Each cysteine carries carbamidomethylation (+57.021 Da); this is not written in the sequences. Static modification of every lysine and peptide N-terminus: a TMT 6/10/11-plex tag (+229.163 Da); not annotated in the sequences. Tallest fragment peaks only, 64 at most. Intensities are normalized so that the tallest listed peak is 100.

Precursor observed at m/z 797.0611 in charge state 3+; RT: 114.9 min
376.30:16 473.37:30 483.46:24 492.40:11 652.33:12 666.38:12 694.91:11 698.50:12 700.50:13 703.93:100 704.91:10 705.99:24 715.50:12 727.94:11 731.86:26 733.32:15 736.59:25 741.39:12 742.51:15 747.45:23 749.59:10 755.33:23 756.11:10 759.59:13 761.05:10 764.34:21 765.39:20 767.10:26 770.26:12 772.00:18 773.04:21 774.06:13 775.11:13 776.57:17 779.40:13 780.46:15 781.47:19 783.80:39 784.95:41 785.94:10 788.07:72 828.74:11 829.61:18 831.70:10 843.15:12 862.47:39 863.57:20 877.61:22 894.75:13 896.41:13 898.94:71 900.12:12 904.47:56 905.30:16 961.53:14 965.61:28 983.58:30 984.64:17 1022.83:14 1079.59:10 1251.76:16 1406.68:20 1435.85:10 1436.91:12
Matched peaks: 733.32 y6, 862.47 y7 +E, 961.53 y8 +V, 1406.68 y12, 703.93 y12^2+, 747.45 y13^2+ +S, 896.41 b6, 983.58 b7 +S, 492.40 b7^2+, 764.34 b12^2+, 1079.59 b17^2+, 652.33 b4-18, 705.99 b11-18^2+, 965.61 b15^2+ or b7-18, 863.57 y7 M+1, 984.64 b7 M+1
Suggested sequence: SHESLLSPCSTVECLDLGR
Conf.: confident
Other contenders: none in contention
Modifications: only the fixed ones
Precursor mass error: -0.1 ppm
Bonds covered: 6 of 18
Protein match: Ras GTPase-activating protein nGAP (RASAL2, Q9UJF2)

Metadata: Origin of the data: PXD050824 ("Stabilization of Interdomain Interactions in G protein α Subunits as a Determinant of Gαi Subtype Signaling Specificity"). The sample material stems from Homo sapiens. The protease here was trypsin. Spectra from Orbitrap Fusion, fragmentation method CID. The fragment scans are low resolution (about ±0.5 m/z).